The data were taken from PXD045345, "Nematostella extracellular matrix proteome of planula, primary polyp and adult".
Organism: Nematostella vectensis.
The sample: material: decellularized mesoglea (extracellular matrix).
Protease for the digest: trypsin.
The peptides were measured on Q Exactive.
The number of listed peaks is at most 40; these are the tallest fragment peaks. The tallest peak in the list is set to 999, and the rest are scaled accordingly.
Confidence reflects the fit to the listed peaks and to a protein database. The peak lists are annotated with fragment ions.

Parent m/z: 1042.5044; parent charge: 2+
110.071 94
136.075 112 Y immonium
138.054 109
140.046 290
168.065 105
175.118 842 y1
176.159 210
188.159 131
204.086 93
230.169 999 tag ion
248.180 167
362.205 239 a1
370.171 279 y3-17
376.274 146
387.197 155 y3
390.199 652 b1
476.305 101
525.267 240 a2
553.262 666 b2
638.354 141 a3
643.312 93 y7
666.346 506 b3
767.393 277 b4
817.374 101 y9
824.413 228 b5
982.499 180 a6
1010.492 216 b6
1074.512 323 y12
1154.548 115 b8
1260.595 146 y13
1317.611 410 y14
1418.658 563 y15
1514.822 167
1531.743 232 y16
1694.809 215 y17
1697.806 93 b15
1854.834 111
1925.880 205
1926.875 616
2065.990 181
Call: [TMT6plex]-C[Carbamidomethyl]YITGWGSLSSGGAAPDR
ID confidence: very strong, 99%
Not ruled out: nothing close
Formula: C87[13C]4H139N24[15N]O29S; Backbone bonds with an ion: 11 of 17; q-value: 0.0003; Source protein: Peptidase S1 domain-containing protein (NEMVEDRAFT_v1g85362, A7RKX5); Taxon: Nematostella vectensis; Order not fixed by the main ion series: G7-S8, G12-A15, P16-D17